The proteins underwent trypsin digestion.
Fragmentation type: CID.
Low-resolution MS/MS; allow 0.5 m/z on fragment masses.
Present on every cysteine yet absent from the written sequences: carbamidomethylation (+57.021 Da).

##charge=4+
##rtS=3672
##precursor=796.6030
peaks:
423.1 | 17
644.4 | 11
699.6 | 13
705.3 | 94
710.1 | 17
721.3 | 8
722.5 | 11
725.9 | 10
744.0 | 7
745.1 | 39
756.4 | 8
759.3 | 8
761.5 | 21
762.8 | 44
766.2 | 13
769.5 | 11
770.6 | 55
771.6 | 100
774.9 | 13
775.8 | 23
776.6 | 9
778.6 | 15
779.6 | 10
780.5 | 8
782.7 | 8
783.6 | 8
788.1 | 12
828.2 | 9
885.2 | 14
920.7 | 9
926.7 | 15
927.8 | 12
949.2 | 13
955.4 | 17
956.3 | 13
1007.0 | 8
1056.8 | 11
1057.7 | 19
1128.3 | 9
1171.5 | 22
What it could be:
* MHGLCGICDENGANDFTLRDGTVTTDWK, probability 90%
Modifications: only the fixed ones
Mass error: -0.8 ppm
Residues the ladder does not order: M1-I7, D9-N11, F16-R19, D20-K28
Matched peaks:
- 770.6: y13²⁺
- 885.2: y15²⁺
- 949.2: y17²⁺
- 644.4: b11²⁺
- 769.5: b7
- 828.2: y14²⁺
- 1128.3: y20²⁺
- 920.7: y16²⁺
- 721.3: b19³⁺
- 756.4: b14-H2O²⁺